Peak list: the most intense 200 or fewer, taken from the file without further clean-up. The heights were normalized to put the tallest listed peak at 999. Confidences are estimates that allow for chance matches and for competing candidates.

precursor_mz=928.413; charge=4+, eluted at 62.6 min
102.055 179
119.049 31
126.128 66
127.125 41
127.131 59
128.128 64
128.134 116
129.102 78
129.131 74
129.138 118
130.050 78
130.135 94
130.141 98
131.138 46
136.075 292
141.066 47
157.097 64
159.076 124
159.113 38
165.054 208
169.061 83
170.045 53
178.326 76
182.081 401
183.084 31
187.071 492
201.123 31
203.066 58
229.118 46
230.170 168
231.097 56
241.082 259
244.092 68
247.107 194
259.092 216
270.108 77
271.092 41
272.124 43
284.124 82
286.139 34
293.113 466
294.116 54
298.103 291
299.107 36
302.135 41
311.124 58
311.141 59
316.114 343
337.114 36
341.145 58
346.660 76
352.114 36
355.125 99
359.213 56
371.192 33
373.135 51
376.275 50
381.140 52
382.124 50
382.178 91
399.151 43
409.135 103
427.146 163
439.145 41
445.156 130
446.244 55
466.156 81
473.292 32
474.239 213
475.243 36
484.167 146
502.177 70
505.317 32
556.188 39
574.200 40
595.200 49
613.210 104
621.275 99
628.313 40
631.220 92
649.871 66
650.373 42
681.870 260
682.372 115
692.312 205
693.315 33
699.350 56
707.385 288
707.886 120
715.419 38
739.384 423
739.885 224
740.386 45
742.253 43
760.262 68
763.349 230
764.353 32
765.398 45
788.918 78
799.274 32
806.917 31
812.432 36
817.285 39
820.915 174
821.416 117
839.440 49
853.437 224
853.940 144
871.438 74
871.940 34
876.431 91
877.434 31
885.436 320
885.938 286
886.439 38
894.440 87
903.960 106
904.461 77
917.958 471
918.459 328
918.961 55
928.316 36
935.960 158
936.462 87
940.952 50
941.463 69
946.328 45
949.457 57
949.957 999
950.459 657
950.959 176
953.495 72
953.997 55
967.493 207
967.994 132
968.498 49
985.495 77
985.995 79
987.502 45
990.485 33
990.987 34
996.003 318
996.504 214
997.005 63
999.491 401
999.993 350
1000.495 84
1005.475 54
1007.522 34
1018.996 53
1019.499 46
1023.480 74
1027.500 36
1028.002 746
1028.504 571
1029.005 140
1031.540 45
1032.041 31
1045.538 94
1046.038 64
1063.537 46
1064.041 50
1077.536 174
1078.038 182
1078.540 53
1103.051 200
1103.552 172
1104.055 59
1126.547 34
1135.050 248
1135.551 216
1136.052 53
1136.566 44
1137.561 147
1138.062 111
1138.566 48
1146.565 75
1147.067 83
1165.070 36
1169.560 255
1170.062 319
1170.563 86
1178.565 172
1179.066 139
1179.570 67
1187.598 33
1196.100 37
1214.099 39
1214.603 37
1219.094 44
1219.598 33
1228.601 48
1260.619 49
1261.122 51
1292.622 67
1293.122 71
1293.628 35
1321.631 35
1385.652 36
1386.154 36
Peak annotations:
* 182.081 = y1 +Y
* 311.124 = y2 +E
* 359.213 = b1 +[TMT6plex]-E
* 474.239 = b2 +D
* 621.275 = b3 +M[Oxidation]
* 692.312 = b4 +A
* 763.349 = b5 +A
* 876.431 = b6 +L
* 1005.475 = b7 +E
* 681.870 = b8(2+) +K[TMT6plex]
* 739.384 = b9(2+) +D
* 820.915 = b10(2+) +Y
* 885.436 = b11(2+) +E
* 949.957 = b12(2+) +E
* 999.491 = b13(2+) +V
* 1028.002 = b14(2+) +G
* 1077.536 = b15(2+) +V
* 1135.050 = b16(2+) +D
* 1178.565 = b17(2+) +S
* 1292.622 = b19(2+) +VE
* 1385.652 = b21(2+) +GE
* 293.113 = y2-H2O
* 628.313 = b4-CH4SO
* 699.350 = b5-CH4SO
* 812.432 = b6-CH4SO
* 940.952 = b12-H2O(2+)
* 990.485 = b13-H2O(2+)
* 1018.996 = b14-H2O(2+)
* 1126.547 = b16-NH3(2+)
* 1169.560 = b17-H2O(2+)
* 1219.094 = b18-H2O(2+)
* 446.244 = a2
* 129.102 = internal VG-CO
* 157.097 = internal VG
* 159.076 = internal EG-CO
* 169.061 = internal EG-H2O
* 187.071 = internal EG
* 201.123 = internal EV-CO
* 203.066 = internal DS
* 229.118 = internal EV
* 231.097 = internal EE-CO
* 241.082 = internal EE-H2O
* 244.092 = internal GEG
* 259.092 = internal EE
* 272.124 = internal GVD
* 284.124 = internal VDS-H2O
* 286.139 = internal EVG
* 298.103 = internal EGE-H2O
* 302.135 = internal VDS
* 316.114 = internal EGE
* 371.192 = internal VGVD
* 373.135 = internal EGEG
* 445.156 = internal EGEE
* 473.292 = internal K[TMT6plex]D
* 715.419 = internal LEK[TMT6plex]D
* 765.398 = internal EK[TMT6plex]DY
* 102.055 = Imm-E
* 136.075 = Imm-Y
* 230.170 = intact tag
* 126.128 = reporter
* 127.125 = reporter
* 127.131 = reporter
* 128.128 = reporter
* 128.134 = reporter
* 129.131 = reporter
* 129.138 = reporter
* 130.135 = reporter
* 130.141 = reporter
* 131.138 = reporter
* 183.084 = y1 13C
* 294.116 = y2-H2O 13C
* 299.107 = internal EGE-H2O 13C
* 475.243 = b2 13C
* 682.372 = b8(2+) 13C
* 693.315 = b4 13C
* 739.885 = b9(2+) 13C
* 740.386 = b9(2+) 13C2
* 764.353 = b5 13C
* 821.416 = b10(2+) 13C
* 877.434 = b6 13C
* 885.938 = b11(2+) 13C
* 886.439 = b11(2+) 13C2
* 950.459 = b12(2+) 13C
* 950.959 = b12(2+) 13C2
* 990.987 = b13-H2O(2+) 13C
* 999.993 = b13(2+) 13C
* 1000.495 = b13(2+) 13C2
* 1019.499 = b14-H2O(2+) 13C
* 1028.504 = b14(2+) 13C
* 1029.005 = b14(2+) 13C2
* 1078.038 = b15(2+) 13C
* 1078.540 = b15(2+) 13C2
* 1135.551 = b16(2+) 13C
* 1136.052 = b16(2+) 13C2
* 1170.062 = b17-H2O(2+) 13C
* 1170.563 = b17-H2O(2+) 13C2
* 1179.066 = b17(2+) 13C
* 1179.570 = b17(2+) 13C2
* 1219.598 = b18-H2O(2+) 13C
* 1293.122 = b19(2+) 13C
* 1293.628 = b19(2+) 13C2
* 1386.154 = b21(2+) 13C
Ranked matches: {"[TMT6plex]-EDM[Oxidation]AALEK[TMT6plex]DYEEVGVDSVEGEGEEEGEEY": "99%"}
Modified residues: a TMT 6/10/11-plex tag on the N-terminus, oxidation on M3 and a TMT 6/10/11-plex tag on K8; Calculated mass: 3709.6242 Da; Bonds covered: 21 of 28; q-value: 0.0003; Stretches of unproven order: V18-E19, G20-E21, G22-E27

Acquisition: The sample was prepared from Mus musculus. Sample conditions: strain: C57BL/6J; material: quadriceps muscle; extract: TiO2 phosphopeptide enrichment (acetyl-lysine flow-through); sex: female; mixed groups: young, aged, aged + Corylin, pooled reference. The enzyme used for digestion was trypsin. Spectra were acquired on Orbitrap Fusion Lumos.